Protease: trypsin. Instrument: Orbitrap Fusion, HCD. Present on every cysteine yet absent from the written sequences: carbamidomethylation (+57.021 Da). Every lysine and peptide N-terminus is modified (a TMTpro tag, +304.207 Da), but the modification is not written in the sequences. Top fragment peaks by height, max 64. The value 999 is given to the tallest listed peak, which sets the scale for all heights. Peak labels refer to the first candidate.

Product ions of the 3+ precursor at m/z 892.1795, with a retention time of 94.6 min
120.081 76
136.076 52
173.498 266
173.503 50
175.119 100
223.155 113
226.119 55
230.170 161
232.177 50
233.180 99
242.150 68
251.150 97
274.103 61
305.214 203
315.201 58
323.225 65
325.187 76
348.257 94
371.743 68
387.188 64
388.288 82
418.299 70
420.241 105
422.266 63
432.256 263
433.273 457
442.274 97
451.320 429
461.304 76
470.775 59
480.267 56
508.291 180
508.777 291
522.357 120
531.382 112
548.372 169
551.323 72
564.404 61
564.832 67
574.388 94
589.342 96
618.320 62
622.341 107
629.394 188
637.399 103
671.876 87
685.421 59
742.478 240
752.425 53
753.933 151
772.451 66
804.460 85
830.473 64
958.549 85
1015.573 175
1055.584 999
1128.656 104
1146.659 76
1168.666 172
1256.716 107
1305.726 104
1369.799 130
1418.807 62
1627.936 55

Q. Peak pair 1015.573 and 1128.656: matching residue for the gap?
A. Gap 113.083: leucine or isoleucine (L/I), residue mass 113.084.

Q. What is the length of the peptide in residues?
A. It has 22 residues.

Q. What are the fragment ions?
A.
- 175.12: y1
- 223.16: internal LH-CO
- 226.12: internal PQ
- 242.15: internal LQ
- 251.15: internal LH
- 274.10: internal SEG
- 305.21: cleaved tag
- 325.19: internal PQV
- 387.19: internal LSEG
- 432.26: y4
- 433.27: b1
- 618.32: y6
- 629.39: b3
- 742.48: b4
- 753.93: b11++
- 830.47: y8
- 958.55: b6
- 1015.57: b7
- 1055.58: y10
- 1128.66: b8
- 1168.67: y11
- 1256.72: b9
- 1305.73: y12
- 1369.80: b10
- 1418.81: y13

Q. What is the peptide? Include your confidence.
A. QPVLSEGLQLHLPQVLADAVSR (almost certain)

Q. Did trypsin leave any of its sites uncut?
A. No missed sites.

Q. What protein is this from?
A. Double-stranded RNA-specific editase 1 (Adarb1, P51400), residues 308 to 329.

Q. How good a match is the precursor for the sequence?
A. theoretical_mz=892.1786; error=+1.1 ppm.